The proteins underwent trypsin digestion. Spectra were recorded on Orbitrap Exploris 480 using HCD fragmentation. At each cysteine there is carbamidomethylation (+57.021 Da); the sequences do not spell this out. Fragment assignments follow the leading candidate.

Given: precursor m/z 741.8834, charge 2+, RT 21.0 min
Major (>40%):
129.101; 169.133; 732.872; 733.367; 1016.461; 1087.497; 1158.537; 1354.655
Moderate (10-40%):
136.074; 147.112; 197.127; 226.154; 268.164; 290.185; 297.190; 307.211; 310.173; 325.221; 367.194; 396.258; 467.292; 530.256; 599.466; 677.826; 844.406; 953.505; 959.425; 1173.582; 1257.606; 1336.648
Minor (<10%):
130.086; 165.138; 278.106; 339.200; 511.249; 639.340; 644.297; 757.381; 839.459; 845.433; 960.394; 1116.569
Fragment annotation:
147.112 y1 +K
310.173 y2 +Y
367.194 y3 +G
530.256 y4 +Y
644.297 y5 +N
757.381 y6 +L
844.406 y7 +S
959.425 y8 +D
1016.461 y9 +G
1087.497 y10 +A
1158.537 y11 +A
1257.606 y12 +V
1354.655 y13 +P
677.826 y13 2+
226.154 b2 +KP
325.221 b3 +V
396.258 b4 +A
467.292 b5 +A
639.340 b7 +GD
839.459 b9 +SL
953.505 b10 +N
1116.569 b11 +Y
1173.582 b12 +G
1336.648 b13 +Y
129.101 y1-H2O
130.086 y1-NH3
307.211 b3-H2O
732.872 parent-H2O 2+
733.367 parent-NH3 2+
169.133 int(PV-CO)
197.127 int(PV)
268.164 int(PVA)
339.200 int(PVAA)
511.249 int(PVAAGD)
136.074 imm(Y)
Peptide: KPVAAGDSLNYGYK
Chance of being right: 99%
Modifications: none
Formula: C67H103N17O21
Monoisotopic mass: 1481.7514 Da
Mass error: +0.5 ppm
Matched intensity: 94%
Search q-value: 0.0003
Residues whose order the peaks leave open: none